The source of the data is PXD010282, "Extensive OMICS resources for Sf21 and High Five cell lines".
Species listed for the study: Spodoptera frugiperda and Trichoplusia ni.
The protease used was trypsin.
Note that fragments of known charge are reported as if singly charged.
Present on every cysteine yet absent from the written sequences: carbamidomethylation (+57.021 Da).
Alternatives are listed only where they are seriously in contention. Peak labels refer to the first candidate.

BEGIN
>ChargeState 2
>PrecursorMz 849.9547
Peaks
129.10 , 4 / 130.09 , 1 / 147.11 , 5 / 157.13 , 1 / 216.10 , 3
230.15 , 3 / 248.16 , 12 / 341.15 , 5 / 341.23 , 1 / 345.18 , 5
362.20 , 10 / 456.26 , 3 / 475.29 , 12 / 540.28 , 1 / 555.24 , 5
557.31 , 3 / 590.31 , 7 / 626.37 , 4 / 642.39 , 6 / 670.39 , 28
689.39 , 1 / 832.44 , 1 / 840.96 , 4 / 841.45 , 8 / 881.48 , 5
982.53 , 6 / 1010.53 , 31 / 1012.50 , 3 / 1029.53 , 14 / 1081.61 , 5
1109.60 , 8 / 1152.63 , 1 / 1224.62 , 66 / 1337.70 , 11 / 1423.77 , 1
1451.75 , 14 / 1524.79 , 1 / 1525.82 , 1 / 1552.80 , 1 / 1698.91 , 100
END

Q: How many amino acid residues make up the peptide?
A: Its length is 15 residues.

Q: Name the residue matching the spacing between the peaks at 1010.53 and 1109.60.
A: Peak-to-peak difference 99.07; matches valine (V), residue mass 99.07.

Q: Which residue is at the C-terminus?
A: That is lysine (K).

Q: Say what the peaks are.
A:
y1-H2O	129.10
y1-NH3	130.09
y1	147.11
a2	157.13
int. NT	216.10
y2-H2O	230.15
y2	248.16
int. PNE	341.15
b3	341.23
y3-NH3	345.18
y3	362.20
b4	456.26
y4	475.29
b5-NH3	540.28
b5	557.31
y5	590.31
a6	642.39
b6	670.39
parent-H2O++	840.96
parent-NH3++	841.45
b8	881.48
a9	982.53
b9	1010.53
y9-NH3	1012.50
y9	1029.53
a10	1081.61
b10	1109.60
b11	1224.62
b12	1337.70
b13	1451.75
a14	1524.79
b14	1552.80
parent	1698.91

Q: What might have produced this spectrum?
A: ALRDTLPNEVDLNTK
Confidence: 99%

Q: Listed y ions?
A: y1, y2, y3, y4, y5 and y9.

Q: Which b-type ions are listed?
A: b3, b4, b5, b6, b8, b9, b10, b11, b12, b13 and b14.